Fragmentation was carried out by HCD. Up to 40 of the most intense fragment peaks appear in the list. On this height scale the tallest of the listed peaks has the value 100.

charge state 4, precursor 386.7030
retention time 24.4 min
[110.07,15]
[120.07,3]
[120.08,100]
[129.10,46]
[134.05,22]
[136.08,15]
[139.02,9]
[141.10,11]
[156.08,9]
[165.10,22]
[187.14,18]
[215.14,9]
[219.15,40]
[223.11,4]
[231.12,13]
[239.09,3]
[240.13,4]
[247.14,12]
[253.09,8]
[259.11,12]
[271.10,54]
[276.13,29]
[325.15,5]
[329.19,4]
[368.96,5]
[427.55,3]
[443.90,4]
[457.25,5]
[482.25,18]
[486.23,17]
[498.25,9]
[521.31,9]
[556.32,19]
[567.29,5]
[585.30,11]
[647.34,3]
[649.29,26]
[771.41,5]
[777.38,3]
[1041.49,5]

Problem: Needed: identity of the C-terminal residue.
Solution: D (aspartate).

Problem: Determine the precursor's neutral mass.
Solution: Multiplying (m/z − 1.00728) by 4 gives a neutral mass of 1542.783 Da.

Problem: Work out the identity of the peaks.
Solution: 134.05 y1, 271.10 y2, 486.23 y4, 649.29 y5, 325.15 y5²⁺, 777.38 y6, 1041.49 y8, 585.30 y9²⁺, 482.25 y11³⁺, 247.14 b2, 253.09 y2-H2O, 219.15 a2, 276.13 internal FQ, 521.31 internal KYTK, 567.29 internal FQKY, 110.07 imm(H), 120.08 imm(F), 136.08 imm(Y)

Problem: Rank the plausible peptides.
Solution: VFQKYTKYSKHD 99%

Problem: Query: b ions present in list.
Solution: b2.